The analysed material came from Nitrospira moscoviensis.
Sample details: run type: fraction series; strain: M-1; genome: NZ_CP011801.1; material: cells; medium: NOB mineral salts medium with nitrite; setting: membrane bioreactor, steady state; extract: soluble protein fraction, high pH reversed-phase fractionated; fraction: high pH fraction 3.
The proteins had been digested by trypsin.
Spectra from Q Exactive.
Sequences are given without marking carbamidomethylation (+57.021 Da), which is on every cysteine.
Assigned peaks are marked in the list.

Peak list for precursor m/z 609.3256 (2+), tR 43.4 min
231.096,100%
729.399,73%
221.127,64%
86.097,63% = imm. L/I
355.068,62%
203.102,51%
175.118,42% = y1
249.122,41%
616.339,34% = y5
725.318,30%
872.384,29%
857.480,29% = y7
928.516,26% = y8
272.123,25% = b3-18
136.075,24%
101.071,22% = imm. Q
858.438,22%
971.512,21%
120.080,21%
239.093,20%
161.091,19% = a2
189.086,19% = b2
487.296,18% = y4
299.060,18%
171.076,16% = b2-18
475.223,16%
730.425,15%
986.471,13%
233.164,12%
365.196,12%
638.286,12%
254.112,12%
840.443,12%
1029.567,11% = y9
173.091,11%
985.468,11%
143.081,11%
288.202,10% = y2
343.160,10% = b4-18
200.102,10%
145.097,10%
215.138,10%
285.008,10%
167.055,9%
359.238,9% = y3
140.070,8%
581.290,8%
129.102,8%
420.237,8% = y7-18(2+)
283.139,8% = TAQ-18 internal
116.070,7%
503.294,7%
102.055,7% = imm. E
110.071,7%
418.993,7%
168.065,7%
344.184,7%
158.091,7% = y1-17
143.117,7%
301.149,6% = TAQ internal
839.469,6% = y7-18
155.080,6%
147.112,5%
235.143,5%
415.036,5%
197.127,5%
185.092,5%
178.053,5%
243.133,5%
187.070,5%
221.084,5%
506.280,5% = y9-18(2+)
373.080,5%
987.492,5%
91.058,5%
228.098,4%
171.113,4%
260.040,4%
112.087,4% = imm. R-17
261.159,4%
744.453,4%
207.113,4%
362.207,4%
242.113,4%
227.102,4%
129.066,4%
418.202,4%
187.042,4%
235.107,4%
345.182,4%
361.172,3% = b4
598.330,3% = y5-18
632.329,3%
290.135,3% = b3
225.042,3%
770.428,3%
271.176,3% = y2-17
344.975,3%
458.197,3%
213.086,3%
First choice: TSTAQLEQALR - confident, 99%
Modified residues: none
Chemical formula: C50H88N16O19
Calculated mass: 1216.6412 Da
Precursor error: -3.7 ppm
Backbone bonds with an ion: 8 of 10
Protein match: ANTAR domain-containing protein (NITMOv2_1249, A0A0K2GAP7)
Another precursor seems to contribute: TEIFSYGGGER, 2+, precursor 608.28. Ions: b2 231.096, y4 418.202, y5 475.223, y6 638.286, y7 725.318, y8 872.384, y9 985.468